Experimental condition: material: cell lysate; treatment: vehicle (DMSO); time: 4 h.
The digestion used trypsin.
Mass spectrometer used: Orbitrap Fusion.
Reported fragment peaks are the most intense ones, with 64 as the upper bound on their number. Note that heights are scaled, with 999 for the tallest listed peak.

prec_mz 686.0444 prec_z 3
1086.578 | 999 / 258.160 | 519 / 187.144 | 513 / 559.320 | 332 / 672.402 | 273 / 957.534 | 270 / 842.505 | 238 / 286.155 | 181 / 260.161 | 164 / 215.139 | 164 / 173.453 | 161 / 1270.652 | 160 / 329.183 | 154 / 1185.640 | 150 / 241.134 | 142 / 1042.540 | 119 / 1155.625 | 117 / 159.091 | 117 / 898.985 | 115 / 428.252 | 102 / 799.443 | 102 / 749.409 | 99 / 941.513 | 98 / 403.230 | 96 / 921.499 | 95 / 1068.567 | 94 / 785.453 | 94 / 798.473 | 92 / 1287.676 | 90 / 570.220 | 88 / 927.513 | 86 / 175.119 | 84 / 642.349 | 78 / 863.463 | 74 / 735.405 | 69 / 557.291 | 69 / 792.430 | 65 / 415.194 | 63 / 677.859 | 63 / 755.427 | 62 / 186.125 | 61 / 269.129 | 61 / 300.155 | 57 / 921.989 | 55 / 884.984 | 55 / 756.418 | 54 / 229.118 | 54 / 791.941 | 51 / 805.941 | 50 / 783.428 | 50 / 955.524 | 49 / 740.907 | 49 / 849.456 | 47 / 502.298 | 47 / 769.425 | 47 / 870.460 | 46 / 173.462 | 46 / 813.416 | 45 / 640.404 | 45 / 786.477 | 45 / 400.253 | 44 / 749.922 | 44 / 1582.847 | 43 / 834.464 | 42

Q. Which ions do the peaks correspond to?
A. 260.161 = y2 | 786.477 = y7 | 921.499 = y16 2+ | 215.139 = b2 | 329.183 = b3 | 428.252 = b4 | 557.291 = b5 | 798.473 = b7 | 927.513 = b8 | 1042.540 = b9 | 1155.625 = b10 | 1270.652 = b11 | 749.409 = b13 2+ | 863.463 = b15 2+ | 898.985 = b16 2+ | 955.524 = b17 2+ | 677.859 = y12-NH3 2+ | 805.941 = y14-H2O 2+ | 740.907 = b13-NH3 2+ | 187.144 = a2 | 400.253 = a4 | 300.155 = internal VEA

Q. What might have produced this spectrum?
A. TLNVEKLEDIDKVVEALQ
Chance of being right: 99%
Further peaks fit a co-eluting peptide: WVEDGLLGVLDR, charge 2, m/z 686.37; its peaks: 175.119 = y1 | 286.155 = b2 | 403.230 = y3 | 415.194 = b3 | 502.298 = y4 | 559.320 = y5 | 672.402 = y6 | 813.416 = b7 | 842.505 = y8 | 957.534 = y9 | 1086.578 = y10 | 1185.640 = y11